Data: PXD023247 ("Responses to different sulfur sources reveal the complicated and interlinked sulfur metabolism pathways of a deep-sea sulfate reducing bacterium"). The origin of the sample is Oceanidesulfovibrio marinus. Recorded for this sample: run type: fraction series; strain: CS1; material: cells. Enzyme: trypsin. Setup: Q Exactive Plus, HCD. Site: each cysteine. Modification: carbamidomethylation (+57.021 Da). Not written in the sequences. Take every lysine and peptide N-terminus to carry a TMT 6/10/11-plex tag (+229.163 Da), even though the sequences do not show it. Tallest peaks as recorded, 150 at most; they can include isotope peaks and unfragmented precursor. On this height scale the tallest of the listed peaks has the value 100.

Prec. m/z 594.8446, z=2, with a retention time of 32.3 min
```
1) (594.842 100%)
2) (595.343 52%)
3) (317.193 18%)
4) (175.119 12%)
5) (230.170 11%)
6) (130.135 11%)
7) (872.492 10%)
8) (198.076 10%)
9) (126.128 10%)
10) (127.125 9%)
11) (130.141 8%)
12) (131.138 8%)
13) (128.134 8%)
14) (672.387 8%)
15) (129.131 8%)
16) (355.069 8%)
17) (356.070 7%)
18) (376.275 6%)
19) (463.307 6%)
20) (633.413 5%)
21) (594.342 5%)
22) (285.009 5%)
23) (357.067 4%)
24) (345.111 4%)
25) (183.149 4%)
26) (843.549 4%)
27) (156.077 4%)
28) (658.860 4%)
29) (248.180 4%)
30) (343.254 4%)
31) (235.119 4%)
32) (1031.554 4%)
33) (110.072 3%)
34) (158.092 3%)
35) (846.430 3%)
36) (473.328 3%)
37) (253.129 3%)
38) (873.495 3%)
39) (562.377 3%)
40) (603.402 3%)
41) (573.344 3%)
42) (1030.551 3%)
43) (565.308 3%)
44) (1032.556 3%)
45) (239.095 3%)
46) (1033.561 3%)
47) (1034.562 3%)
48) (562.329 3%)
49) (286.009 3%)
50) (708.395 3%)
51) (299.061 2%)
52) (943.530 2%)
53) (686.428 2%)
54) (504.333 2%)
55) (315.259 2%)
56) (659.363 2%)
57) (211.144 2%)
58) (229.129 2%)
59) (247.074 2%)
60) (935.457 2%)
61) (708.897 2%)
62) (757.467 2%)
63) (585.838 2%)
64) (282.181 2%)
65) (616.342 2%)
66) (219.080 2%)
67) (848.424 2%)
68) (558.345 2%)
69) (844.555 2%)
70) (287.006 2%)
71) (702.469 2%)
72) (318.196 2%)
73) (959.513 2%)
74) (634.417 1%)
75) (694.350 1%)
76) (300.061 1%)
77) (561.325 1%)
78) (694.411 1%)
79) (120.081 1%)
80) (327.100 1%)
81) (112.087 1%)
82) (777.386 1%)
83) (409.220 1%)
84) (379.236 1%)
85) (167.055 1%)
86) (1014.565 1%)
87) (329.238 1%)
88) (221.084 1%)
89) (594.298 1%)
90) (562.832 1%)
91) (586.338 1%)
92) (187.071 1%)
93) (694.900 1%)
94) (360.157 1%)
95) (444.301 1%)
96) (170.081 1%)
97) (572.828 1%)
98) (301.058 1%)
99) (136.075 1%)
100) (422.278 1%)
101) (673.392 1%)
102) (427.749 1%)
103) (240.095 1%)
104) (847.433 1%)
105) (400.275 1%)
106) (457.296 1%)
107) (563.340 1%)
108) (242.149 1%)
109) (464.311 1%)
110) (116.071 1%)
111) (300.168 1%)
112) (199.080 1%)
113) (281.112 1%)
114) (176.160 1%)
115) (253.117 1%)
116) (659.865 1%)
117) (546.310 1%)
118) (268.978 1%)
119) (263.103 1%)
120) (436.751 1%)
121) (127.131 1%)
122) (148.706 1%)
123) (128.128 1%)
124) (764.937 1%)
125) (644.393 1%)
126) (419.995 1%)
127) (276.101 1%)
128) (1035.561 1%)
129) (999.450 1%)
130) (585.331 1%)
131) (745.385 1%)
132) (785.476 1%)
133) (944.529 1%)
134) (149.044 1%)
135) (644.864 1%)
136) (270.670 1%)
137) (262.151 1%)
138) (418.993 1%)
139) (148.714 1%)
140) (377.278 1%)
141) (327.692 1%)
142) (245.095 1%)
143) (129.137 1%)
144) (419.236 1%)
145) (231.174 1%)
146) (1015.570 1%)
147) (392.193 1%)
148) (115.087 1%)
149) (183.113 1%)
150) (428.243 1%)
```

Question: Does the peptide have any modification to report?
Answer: Modifications to report: none.

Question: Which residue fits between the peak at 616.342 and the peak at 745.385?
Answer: Observed 129.043, residue mass 129.043, matched to glutamate (E).

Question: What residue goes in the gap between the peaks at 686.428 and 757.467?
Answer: The separation is 71.039, consistent with alanine (A) at residue mass 71.037.

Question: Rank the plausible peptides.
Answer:
1. LTELADAAR 0.99

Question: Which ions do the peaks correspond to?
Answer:
mz,ion
175.119,y(1)
317.193,y(3)
616.342,y(6)
745.385,y(7)
846.430,y(8)
343.254,b(1)
444.301,b(2)
573.344,b(3)
686.428,b(4)
757.467,b(5)
872.492,b(6)
943.530,b(7)
1014.565,b(8)
158.092,y(1)-NH3
229.129,y(2)-NH3
300.168,y(3)-NH3
315.259,a(1)
585.838,precursor-H2O²⁺
594.842,precursor²⁺
112.087,imm. R-NH3
230.170,whole tag
126.128,reporter
127.125,reporter
127.131,reporter
128.128,reporter
128.134,reporter
129.131,reporter
129.137,reporter
130.135,reporter
130.141,reporter
131.138,reporter
231.174,whole tag iso1
318.196,y(3) iso1
586.338,precursor-H2O²⁺ iso1
595.343,precursor²⁺ iso1
847.433,y(8) iso1
873.495,b(6) iso1
944.529,b(7) iso1
1015.570,b(8) iso1

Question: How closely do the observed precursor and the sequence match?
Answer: The calculated m/z is 594.8429, so the error is +2.8 ppm.